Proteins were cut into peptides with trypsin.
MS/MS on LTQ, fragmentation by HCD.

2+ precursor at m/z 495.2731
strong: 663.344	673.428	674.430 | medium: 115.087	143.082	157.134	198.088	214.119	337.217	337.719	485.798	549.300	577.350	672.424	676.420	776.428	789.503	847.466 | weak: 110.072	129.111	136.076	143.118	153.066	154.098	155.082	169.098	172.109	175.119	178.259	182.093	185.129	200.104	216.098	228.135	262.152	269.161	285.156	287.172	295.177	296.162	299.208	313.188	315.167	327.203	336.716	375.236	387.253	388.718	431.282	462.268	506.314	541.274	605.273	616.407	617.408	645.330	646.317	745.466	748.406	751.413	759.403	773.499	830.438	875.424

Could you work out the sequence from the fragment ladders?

Precursor: m/z 495.2731; charge: 2+; neutral mass: 988.532 Da.

In the y series, reading runs from the C-terminus and begins at water plus a proton (19.018):
y1 175.119: +156.101 = R
y2 262.152: +87.033 = S
y3 375.236: +113.084 = L/I
y4 462.268: +87.032 = S
y5 549.300: +87.032 = S
y6 663.344: +114.044 = N
y7 776.428: +113.084 = L/I
y8 847.466: +71.038 = A
The gap from the last y ion to the whole peptide (MH+) is 142.07, which corresponds to perhaps A + A

The b series is read from the N-terminus and starts from a proton (1.007):
b2 143.082: +142.075 = perhaps A + A
b3 214.119: +71.037 = A
b4 327.203: +113.084 = L/I

Result: {142.075}ALNSSLSR, incomplete where a mass is shown. I and L are not distinguished.

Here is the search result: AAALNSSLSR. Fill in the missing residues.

The gap of 142.075 is AA, calculated 142.074.
Whole peptide: calculated 988.530 Da, measured 988.532.

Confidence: 99%
Labelled peaks:
| m/z | ion |
|---|---|
| 175.119 | y(1)+ |
| 262.152 | y(2)+ |
| 375.236 | y(3)+ |
| 462.268 | y(4)+ |
| 549.300 | y(5)+ |
| 663.344 | y(6)+ |
| 776.428 | y(7)+ |
| 388.718 | y(7)++ |
| 847.466 | y(8)+ |
| 143.082 | b(2)+ |
| 214.119 | b(3)+ |
| 327.203 | b(4)+ |
| 645.330 | y(6)-H2O+ |
| 646.317 | y(6)-NH3+ |
| 759.403 | y(7)-NH3+ |
| 830.438 | y(8)-NH3+ |
| 115.087 | a(2)+ |
| 299.208 | a(4)+ |
| 315.167 | int(LNS) |